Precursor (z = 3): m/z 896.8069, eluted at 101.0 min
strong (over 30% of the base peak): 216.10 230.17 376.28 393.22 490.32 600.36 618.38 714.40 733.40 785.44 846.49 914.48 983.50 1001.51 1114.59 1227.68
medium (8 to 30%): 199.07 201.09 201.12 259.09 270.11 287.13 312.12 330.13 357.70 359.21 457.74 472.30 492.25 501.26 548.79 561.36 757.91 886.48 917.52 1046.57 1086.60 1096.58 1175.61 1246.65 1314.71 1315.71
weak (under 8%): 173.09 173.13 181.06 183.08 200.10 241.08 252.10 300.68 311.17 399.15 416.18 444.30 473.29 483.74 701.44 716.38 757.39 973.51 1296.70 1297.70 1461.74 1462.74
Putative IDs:
1. (tmt)-EIQNAESLISQAEEALDGANK(tmt) (very high, 99%)
Theoretical neutral mass: 2687.4019 Da
Backbone bonds with an ion: 20 of 20
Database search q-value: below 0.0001
Protein: Laminin subunit gamma-1 (LanB2, P15215)
Residues: 1427-1447
Species: Drosophila melanogaster
Measured neutral mass: 2687.399 Da
Order taken from the database: none
Ions assigned: 618.38 y4+, 1001.51 b7+, 733.40 y5+, 230.17 cleaved tag, 983.50 b7-H2O+, 1114.59 b8+, 490.32 y2+, 914.48 b6+, 714.40 b4+, 600.36 b3+, 785.44 b5+, 846.49 y6+, 376.28 y1+, 1227.68 b9+, 216.10 SQ internal, 472.30 b2+, 1096.58 b8-H2O+, 917.52 y7+, 201.09 AE internal, 561.36 y3+, 1046.57 y8+, 287.13 SQA internal, 359.21 b1+, 330.13 AEE internal, 201.12 SL internal, 1175.61 y9+, 1086.60 a8+, 312.12 AEE-H2O internal, 259.09 EE internal, 1246.65 y10+, 886.48 a6+, 1315.71 b10+ isotope, 1314.71 b10+, 473.29 y2-NH3+, 173.13 SL-CO internal, 241.08 EE-H2O internal, 173.09 AE-CO internal, 416.18 SQAE internal, 200.10 QA internal, 716.38 y5-NH3+, 973.51 a7+, 1297.70 b10-H2O+ isotope, 183.08 AE-H2O internal, 1296.70 b10-H2O+, 1462.74 y12+ isotope, 1461.74 y12+, 444.30 a2+

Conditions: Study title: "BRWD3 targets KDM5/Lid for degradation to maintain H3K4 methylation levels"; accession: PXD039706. The sample was prepared from Drosophila melanogaster. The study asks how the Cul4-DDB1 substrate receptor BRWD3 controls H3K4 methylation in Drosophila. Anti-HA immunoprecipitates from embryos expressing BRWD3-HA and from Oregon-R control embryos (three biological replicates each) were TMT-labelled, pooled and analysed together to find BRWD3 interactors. Sample details: material: embryos; time: 18-24 h after egg laying; extract: anti-HA immunoprecipitation; mixed conditions: BRWD3-HA IP and Oregon-R control IP, 3 replicates each. Protein digestion was performed with trypsin. Tandem mass spectra were obtained on Orbitrap Fusion by means of HCD fragmentation.